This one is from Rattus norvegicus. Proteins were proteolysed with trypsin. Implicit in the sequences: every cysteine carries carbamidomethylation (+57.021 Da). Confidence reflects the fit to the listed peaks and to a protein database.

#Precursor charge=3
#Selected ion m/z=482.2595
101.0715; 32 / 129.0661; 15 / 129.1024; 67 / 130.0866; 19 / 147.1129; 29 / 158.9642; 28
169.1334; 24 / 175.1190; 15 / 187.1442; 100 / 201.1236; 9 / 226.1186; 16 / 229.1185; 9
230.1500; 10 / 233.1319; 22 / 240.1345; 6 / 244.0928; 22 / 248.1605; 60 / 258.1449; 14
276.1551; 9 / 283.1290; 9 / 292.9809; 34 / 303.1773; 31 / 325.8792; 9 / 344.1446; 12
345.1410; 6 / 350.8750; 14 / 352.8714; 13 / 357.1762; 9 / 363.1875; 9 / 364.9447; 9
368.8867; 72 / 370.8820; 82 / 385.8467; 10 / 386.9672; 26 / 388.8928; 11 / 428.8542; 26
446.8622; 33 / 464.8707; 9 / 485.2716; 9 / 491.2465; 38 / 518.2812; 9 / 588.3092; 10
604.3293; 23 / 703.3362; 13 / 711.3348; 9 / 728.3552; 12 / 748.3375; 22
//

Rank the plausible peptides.
IDKQDQIIGADTK
How sure: almost certain

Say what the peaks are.
- y1 +K, 147.1129
- y2 +T, 248.1605
- y3 +D, 363.1875
- y5 +GA, 491.2465
- y6 +I, 604.3293
- b2 +ID, 229.1185
- b4 +KQ, 485.2716
- b6 +DQ, 728.3552
- y1-H2O, 129.1024
- y1-NH3, 130.0866
- y2-H2O, 230.1500
- b6-NH3, 711.3348
- a2, 201.1236
- internal-GAD, 244.0928
- internal-GADT, 345.1410
- internal-DQI, 357.1762
- Q immonium, 101.0715

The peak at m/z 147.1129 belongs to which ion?
m/z 147.1129 represents y1, namely the last residue (K), charge 1+.

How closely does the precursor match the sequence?
Error -0.2 ppm vs. calculated m/z 482.2596.

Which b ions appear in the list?
b2, b4 and b6.

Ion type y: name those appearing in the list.
y1, y2, y3, y5 and y6.